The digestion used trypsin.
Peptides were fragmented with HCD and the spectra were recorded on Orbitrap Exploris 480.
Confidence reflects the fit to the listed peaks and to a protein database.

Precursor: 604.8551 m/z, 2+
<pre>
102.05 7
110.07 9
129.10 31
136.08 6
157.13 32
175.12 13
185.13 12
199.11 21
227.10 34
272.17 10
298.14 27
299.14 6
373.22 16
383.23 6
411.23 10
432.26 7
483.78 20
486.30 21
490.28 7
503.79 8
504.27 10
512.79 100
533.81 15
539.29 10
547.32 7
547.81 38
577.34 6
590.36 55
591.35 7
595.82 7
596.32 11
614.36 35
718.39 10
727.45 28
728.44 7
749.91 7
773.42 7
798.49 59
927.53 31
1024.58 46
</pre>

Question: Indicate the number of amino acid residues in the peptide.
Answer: The peptide has 11 residues.

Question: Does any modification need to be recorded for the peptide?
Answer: No.

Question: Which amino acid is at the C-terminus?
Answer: Arginine, symbol R.

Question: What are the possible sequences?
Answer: ALPEALQITPR
Est. probability: 0.99

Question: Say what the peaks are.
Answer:
y9++: 512.79
y7: 798.49
y9: 1024.58
y5: 614.36
int(PE): 227.10
a2: 157.13
y8: 927.53
y6: 727.45
int(PEA): 298.14
int(TP): 199.11
y4: 486.30
y3: 373.22
y1: 175.12
b2: 185.13
b4: 411.23
y2: 272.17
int(PEALQ): 539.29
y9-H2O++: 503.79
Imm-E: 102.05
b6-H2O: 577.34
a4: 383.23

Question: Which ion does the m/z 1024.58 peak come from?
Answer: m/z 1024.58 represents y9, namely the last 9 residues (PEALQITPR), charge 1+.

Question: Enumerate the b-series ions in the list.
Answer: b2 and b4.

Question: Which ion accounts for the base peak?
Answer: The peak at m/z 512.79 is the ion y9++, which here means the last 9 residues (PEALQITPR), charge 2+.

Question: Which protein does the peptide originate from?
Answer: Nitrogen fixation protein NifU (SAMN02745219_02249, A0A1M6I8N6, Desulfofundulus thermosubterraneus), residues 93 to 103.